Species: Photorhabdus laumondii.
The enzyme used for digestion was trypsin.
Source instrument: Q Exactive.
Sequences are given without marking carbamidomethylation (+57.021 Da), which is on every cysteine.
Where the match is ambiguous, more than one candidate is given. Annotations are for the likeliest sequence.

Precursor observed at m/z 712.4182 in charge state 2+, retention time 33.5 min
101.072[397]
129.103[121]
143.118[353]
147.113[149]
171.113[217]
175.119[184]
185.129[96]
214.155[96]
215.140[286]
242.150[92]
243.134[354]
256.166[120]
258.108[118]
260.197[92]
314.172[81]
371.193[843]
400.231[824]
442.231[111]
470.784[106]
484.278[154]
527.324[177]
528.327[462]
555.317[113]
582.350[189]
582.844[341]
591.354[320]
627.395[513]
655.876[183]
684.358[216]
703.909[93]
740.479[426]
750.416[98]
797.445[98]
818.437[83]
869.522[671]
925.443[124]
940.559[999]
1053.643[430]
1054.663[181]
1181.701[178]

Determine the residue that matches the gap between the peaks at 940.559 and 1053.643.
A difference of 113.084 is observed; it matches leucine or isoleucine (L/I), residue mass 113.084.

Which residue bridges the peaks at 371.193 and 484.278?
The residue mass of leucine or isoleucine (L/I) is 113.084, which matches the gap of 113.085.

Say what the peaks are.
| m/z | ion |
|---|---|
| 175.119 | y1 |
| 400.231 | y3 |
| 528.327 | y4 |
| 627.395 | y5 |
| 740.479 | y6 |
| 869.522 | y7 |
| 940.559 | y8 |
| 470.784 | y8²⁺ |
| 1053.643 | y9 |
| 527.324 | y9²⁺ |
| 1181.701 | y10 |
| 591.354 | y10²⁺ |
| 655.876 | y11²⁺ |
| 243.134 | b2 |
| 371.193 | b3 |
| 484.278 | b4 |
| 555.317 | b5 |
| 684.358 | b6 |
| 797.445 | b7 |
| 582.350 | y10-H2O²⁺ |
| 582.844 | y10-NH3²⁺ |
| 215.140 | a2 |
| 703.909 | p-NH3²⁺ |
| 185.129 | internal-LA |
| 214.155 | internal-QL-CO |
| 242.150 | internal-QL |
| 258.108 | internal-EQ |
| 314.172 | internal-LAE |
| 442.231 | internal-EQLA |
| 101.072 | Imm-Q |
| 1054.663 | y9 13C |

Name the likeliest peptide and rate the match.
LEQLAEIVKPQR (confidence 99%)